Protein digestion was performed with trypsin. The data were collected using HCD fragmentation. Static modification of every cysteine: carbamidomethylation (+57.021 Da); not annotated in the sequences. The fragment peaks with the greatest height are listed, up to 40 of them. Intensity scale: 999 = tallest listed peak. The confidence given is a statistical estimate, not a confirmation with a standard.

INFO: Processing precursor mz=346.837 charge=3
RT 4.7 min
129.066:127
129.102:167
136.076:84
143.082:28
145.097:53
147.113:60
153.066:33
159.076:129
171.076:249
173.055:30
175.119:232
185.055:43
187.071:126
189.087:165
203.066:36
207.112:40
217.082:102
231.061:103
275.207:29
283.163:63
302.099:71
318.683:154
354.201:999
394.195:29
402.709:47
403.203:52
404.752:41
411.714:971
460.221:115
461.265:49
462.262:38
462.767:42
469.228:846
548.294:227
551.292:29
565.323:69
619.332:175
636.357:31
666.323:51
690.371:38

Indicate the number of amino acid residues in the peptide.
It contains 9 residues.

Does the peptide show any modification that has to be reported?
None.

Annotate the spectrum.
354.201 (y6^2); 411.714 (y7^2); 469.228 (y8^2); 175.119 (y1); 548.294 (y4-17); 619.332 (y5-17); 189.087 (a2); 318.683 (y5^2); 159.076 (int AS); 187.071 (int DA); 460.221 (y8-18^2); 231.061 (int DD); 217.082 (b2); 302.099 (int DDA); 565.323 (y4); 283.163 (y4^2); 403.203 (y7-17^2); 461.265 (y3-17); 402.709 (y7-18^2); 690.371 (y6-17); 203.066 (int DD-28); 636.357 (y5); 143.082 (int AA)

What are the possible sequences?
TDDAASFRR (0.99)

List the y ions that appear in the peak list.
y1, y4, y5, y6, y7 and y8.

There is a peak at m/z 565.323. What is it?
The ion observed at m/z 565.323 is y4. It represents the last 4 residues (SFRR), charge 1+.